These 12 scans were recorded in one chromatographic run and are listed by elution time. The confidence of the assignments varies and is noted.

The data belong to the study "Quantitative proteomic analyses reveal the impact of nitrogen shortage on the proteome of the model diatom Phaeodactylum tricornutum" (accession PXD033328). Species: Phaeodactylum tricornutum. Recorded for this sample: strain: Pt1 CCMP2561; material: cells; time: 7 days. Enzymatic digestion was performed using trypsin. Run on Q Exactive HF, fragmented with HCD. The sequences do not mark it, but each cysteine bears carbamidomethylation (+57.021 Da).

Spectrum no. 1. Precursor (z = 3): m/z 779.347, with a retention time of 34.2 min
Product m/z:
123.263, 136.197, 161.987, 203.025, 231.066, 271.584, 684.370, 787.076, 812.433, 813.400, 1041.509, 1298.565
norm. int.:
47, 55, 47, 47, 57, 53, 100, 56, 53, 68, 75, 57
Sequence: RLAIDDELDEDDEEDEKER at M+2 - about even, 60%
Precursor neutral mass: 2335.019 Da (M+2 peak)
Fragment ions: 684.370 b_6, 813.400 b_7, 1041.509 b_9

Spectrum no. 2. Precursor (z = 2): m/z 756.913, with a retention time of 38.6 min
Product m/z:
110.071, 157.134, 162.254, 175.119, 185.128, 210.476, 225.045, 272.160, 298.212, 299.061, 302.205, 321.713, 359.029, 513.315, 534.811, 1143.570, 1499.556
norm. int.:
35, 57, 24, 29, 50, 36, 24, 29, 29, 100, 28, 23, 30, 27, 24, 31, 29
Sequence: ALLATTDNQAPLQR at M+1 - highly likely, 90%
Backbone bonds with an ion: 5 of 13
Precursor neutral mass: 1511.811 Da (M+1 peak)
Fragment ions: 157.134 a_2, 175.119 y_1, 185.128 b_2, 298.212 b_3, 513.315 y_4, 1143.570 y_10

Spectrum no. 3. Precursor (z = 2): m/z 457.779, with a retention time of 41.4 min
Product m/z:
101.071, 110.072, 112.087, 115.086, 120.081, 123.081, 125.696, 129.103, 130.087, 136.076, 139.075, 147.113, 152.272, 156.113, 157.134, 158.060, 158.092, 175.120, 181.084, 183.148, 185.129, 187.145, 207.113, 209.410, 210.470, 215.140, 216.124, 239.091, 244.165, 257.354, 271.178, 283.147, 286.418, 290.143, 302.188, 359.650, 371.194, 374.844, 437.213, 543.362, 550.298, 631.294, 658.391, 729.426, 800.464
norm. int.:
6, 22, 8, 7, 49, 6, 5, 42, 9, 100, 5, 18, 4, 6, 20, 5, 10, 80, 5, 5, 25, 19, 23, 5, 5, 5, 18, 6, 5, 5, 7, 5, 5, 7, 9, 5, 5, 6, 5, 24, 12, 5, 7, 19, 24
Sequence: IAADLAAIR at M+1 - almost certain, 99%
Backbone bonds with an ion: 5 of 8
Precursor neutral mass: 913.543 Da (M+1 peak)
Fragment ions: 112.087 immonium R-NH3, 157.134 a_2, 158.092 y_1-NH3, 175.120 y_1, 185.129 b_2, 271.178 y_2-NH3, 371.194 b_4, 543.362 y_5, 658.391 y_6, 729.426 y_7, 800.464 y_8

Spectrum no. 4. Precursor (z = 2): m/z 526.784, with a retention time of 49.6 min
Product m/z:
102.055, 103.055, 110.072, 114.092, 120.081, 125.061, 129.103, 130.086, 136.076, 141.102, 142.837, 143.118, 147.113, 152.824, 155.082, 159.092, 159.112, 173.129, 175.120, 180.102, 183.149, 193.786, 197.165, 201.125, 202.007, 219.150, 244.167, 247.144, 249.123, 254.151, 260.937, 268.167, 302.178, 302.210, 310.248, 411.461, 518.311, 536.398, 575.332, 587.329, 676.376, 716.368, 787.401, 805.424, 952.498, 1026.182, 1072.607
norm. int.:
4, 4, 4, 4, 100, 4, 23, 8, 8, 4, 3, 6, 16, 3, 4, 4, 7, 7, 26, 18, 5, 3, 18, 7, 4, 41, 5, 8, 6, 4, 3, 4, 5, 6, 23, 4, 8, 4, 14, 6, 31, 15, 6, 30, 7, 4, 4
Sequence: VFETGPVFR at M+1 - almost certain, 99%
Backbone bonds with an ion: 6 of 8
Precursor neutral mass: 1051.553 Da (M+1 peak)
Fragment ions: 102.055 immonium E, 120.081 immonium F, 155.082 int(GP), 175.120 y_1, 219.150 a_2, 247.144 b_2, 254.151 int(GPV), 518.311 y_4, 575.332 y_5, 676.376 y_6, 805.424 y_7, 952.498 y_8

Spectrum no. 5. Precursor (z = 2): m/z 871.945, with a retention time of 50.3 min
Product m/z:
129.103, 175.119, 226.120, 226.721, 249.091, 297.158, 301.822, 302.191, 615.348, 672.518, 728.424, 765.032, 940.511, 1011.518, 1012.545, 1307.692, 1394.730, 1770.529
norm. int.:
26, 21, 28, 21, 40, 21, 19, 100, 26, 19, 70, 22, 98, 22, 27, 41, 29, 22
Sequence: M(ox)TVSPQAAPDLPETIR at M+1 - highly likely, 90%
Backbone bonds with an ion: 7 of 15
Precursor neutral mass: 1741.875 Da (M+1 peak)
Fragment ions: 175.119 y_1, 226.120 int(PQ), 249.091 b_2, 297.158 int(PQA), 615.348 y_5, 728.424 y_6, 940.511 y_8, 1307.692 y_12, 1394.730 y_13

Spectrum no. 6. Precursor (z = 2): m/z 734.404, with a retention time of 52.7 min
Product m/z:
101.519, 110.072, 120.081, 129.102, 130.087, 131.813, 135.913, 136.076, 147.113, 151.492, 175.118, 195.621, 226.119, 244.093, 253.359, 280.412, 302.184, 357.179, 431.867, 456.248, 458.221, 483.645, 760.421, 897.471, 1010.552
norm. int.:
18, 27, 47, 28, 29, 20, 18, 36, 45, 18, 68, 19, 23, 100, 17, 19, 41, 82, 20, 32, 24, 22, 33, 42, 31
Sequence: DAGIVLHSVEGGALK at M+2 - highly likely, 90%
Backbone bonds with an ion: 6 of 14
Precursor neutral mass: 1466.793 Da (M+2 peak)
Fragment ions: 110.072 immonium H, 129.102 y_1-H2O, 130.087 y_1-NH3, 147.113 y_1, 244.093 b_3, 357.179 b_4, 456.248 b_5, 760.421 y_8, 897.471 y_9, 1010.552 y_10

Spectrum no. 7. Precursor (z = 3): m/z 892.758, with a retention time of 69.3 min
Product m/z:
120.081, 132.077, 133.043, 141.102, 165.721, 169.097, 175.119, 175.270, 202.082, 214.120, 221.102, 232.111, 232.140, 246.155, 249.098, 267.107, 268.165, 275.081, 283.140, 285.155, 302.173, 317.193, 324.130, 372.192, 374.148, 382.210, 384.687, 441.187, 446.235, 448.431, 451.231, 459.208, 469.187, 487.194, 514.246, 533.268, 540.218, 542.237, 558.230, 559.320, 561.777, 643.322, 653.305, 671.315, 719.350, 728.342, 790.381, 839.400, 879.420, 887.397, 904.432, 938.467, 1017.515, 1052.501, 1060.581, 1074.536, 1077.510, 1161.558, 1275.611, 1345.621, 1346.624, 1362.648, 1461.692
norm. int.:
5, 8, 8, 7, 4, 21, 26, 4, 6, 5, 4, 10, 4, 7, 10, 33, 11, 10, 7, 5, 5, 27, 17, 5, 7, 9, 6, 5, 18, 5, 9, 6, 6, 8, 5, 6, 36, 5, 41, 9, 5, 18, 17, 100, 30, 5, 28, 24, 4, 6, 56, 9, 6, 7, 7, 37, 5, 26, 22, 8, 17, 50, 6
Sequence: EHGYAIPAVNCVSNSGINACLEAAR at M+3 - almost certain, 99%
Backbone bonds with an ion: 22 of 24
Precursor neutral mass: 2675.252 Da (M+3 peak)
Fragment ions: 133.043 immonium C(cam), 141.102 int(PA-CO), 169.097 int(PA), 175.119 y_1, 202.082 int(SN), 214.120 int(VN), 246.155 y_2, 249.098 b_2-H2O, 267.107 b_2, 268.165 int(PAV), 275.081 int(NC), 285.155 int(AVN), 317.193 y_3, 324.130 b_3, 374.148 int(VNC), 382.210 int(PAVN), 384.687 b_7^2+, 446.235 y_4, 469.187 b_4-H2O, 487.194 b_4, 540.218 b_5-H2O, 542.237 int(PAVNC), 558.230 b_5, 559.320 y_5, 643.322 a_6, 653.305 b_6-H2O, 671.315 b_6, 719.350 y_6, 790.381 y_7, 839.400 b_8, 887.397 y_8-NH3, 904.432 y_8, 938.467 b_9, 1017.515 y_9, 1074.536 y_10, 1161.558 y_11, 1275.611 y_12, 1345.621 y_13-NH3, 1346.624 y_13-NH3 isotope, 1362.648 y_13, 1461.692 y_14

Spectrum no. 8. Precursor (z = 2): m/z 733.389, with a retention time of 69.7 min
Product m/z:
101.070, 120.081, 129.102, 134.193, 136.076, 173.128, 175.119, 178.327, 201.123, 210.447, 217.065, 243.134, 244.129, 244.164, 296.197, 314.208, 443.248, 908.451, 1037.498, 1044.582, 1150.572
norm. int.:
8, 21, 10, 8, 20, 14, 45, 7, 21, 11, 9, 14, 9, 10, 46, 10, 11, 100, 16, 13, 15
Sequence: ISIIEPAFTTTDR at M+2 - highly likely, 85%
Backbone bonds with an ion: 5 of 12
Precursor neutral mass: 1464.763 Da (M+2 peak)
Fragment ions: 120.081 immonium F, 173.128 a_2, 175.119 y_1, 201.123 b_2, 243.134 int(IE), 296.197 b_3-H2O, 314.208 b_3, 443.248 int(SIIE), 908.451 y_8, 1037.498 y_9, 1150.572 y_10

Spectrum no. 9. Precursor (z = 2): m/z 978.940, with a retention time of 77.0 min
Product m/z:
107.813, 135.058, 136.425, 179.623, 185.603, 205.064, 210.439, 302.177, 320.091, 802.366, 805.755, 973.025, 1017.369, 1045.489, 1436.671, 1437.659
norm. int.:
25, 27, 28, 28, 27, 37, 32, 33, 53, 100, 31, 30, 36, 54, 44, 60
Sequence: GM(ox)DLSPFFSGVPNTAEDR at M+1 - highly likely, 90%
Backbone bonds with an ion: 5 of 17
Precursor neutral mass: 1955.865 Da (M+1 peak)
Fragment ions: 205.064 b_2, 320.091 b_3, 802.366 y_7, 1045.489 y_10, 1436.671 y_13

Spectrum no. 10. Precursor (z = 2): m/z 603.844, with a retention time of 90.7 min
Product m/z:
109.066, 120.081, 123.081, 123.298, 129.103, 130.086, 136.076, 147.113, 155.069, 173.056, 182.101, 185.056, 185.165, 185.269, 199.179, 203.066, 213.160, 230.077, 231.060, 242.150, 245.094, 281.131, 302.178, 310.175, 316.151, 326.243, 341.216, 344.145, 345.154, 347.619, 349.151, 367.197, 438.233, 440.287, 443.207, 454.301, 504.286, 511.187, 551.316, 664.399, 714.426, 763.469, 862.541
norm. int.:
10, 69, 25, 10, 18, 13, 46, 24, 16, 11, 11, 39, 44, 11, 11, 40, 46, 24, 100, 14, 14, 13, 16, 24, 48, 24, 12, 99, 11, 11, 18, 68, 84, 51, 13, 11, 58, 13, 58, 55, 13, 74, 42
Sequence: DDLVVILAGYK at M+1 - almost certain, 99%
Backbone bonds with an ion: 9 of 10
Precursor neutral mass: 1205.673 Da (M+1 peak)
Fragment ions: 129.103 y_1-H2O, 130.086 y_1-NH3, 136.076 immonium Y, 147.113 y_1, 185.165 int(LV-CO), 203.066 a_2, 213.160 int(LV), 231.060 b_2, 242.150 int(LAG), 310.175 y_2, 316.151 a_3, 326.243 int(VIL), 344.145 b_3, 367.197 y_3, 438.233 y_4, 443.207 b_4, 551.316 y_5, 664.399 y_6, 763.469 y_7, 862.541 y_8

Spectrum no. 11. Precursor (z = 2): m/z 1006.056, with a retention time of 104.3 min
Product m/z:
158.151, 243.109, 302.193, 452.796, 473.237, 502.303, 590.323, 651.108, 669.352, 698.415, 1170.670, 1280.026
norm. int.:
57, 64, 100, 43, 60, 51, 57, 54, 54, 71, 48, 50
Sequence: NGAASVGLVAPLFDPVAVANK at M+1 - about even, 60%
Precursor neutral mass: 2010.097 Da (M+1 peak)
Fragment ions: 243.109 b_3, 473.237 int(PLFD), 502.303 y_5, 698.415 y_7, 1170.670 y_11

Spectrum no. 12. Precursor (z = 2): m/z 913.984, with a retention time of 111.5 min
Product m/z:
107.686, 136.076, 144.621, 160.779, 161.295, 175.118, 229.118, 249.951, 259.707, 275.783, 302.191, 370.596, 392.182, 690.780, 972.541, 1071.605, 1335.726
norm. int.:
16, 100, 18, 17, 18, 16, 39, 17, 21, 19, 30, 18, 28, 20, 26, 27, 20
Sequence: DLYVTYVDEDLLIVR at M+1 - highly likely, 90%
Backbone bonds with an ion: 6 of 14
Precursor neutral mass: 1825.953 Da (M+1 peak)
Fragment ions: 136.076 immonium Y, 175.118 y_1, 229.118 b_2, 392.182 b_3, 972.541 y_8, 1071.605 y_9, 1335.726 y_11